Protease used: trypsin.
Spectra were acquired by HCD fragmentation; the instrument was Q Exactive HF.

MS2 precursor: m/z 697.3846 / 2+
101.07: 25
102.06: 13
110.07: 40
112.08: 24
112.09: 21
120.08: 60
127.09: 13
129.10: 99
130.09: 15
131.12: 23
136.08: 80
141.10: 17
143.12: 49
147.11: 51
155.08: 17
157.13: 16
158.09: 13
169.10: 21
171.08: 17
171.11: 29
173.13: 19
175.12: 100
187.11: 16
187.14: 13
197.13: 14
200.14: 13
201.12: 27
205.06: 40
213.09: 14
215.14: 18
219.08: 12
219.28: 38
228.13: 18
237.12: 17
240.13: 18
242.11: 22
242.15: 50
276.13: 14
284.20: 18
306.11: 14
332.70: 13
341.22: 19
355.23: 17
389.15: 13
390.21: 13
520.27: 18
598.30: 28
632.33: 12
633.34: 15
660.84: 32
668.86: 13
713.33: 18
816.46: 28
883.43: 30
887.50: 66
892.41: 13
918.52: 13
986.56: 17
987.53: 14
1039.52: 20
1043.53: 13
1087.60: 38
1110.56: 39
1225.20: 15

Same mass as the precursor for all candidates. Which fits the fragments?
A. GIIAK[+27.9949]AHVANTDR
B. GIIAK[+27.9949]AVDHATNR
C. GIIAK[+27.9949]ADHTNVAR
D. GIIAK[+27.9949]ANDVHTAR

B, GIIAK[+27.9949]AVDHATNR. b and y ion matches: 9 for A, 13 for B, 9 for C and 9 for D.

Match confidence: 90%
Peak annotations: y1 at 175.12 | y3 at 390.21 | y5 at 598.30 | y6 at 713.33 | y8 at 883.43 | y9 at 1039.52 | y9++ at 520.27 | y10 at 1110.56 | y12++ at 668.86 | b2 at 171.11 | b3 at 284.20 | b4 at 355.23 | b7++ at 341.22 | y1-NH3 at 158.09 | b10-NH3 at 987.53 | a2 at 143.12 | imm H at 110.07 | imm R-NH3 at 112.09